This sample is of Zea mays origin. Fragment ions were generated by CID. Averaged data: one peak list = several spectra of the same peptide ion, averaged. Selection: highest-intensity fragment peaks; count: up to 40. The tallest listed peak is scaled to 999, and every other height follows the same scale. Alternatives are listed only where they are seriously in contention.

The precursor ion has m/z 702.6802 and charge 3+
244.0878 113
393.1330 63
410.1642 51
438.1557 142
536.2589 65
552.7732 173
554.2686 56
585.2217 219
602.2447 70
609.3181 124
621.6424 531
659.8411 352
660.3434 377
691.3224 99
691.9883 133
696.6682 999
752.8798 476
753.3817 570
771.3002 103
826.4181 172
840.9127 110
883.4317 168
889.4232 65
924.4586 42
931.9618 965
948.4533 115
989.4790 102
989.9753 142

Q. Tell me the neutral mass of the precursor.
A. Multiplying (m/z − 1.00728) by 3 gives a neutral mass of 2105.019 Da.

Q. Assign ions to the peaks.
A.
- p-H2O+++, 696.67
- y_15++, 931.96
- y_12++ iso1, 753.38
- y_15+++, 621.64
- y_12++, 752.88
- y_11++ iso1, 660.34
- y_11++, 659.84
- b_5-NH3, 585.22
- y_9++, 552.77
- y_13++, 826.42
- y_14++, 883.43
- b_4-NH3, 438.16
- y_16++ iso1, 989.98
- y_10++, 609.32
- y_8, 948.45
- b_2, 244.09
- b_6-NH3, 771.30
- y_16++, 989.48
- b_5, 602.24
- y_4, 536.26

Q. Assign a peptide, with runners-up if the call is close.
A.
1. QDPNFWTIRPLSDMMVR - near certain